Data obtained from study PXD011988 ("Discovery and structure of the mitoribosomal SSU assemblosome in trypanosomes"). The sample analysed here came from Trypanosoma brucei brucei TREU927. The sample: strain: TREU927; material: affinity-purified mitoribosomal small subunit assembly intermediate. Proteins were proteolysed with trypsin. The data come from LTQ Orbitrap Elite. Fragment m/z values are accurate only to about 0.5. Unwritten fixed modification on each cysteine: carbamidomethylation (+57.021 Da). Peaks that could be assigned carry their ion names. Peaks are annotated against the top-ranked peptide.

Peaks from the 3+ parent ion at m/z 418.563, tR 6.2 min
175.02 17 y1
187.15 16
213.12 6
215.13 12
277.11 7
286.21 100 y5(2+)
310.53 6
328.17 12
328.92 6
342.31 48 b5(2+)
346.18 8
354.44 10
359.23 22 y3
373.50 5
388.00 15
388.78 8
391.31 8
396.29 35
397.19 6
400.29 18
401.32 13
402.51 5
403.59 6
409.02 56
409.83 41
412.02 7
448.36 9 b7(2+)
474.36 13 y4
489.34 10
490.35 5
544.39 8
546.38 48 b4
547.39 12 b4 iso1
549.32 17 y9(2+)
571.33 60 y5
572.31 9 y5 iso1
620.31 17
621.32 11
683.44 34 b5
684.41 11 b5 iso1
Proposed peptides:
1. RLLYHPDSPR (0.99)
Modifications: none | Bond coverage: 6 of 9 | Protein's organism: Trypanosoma brucei | Observed mass: 1252.667 Da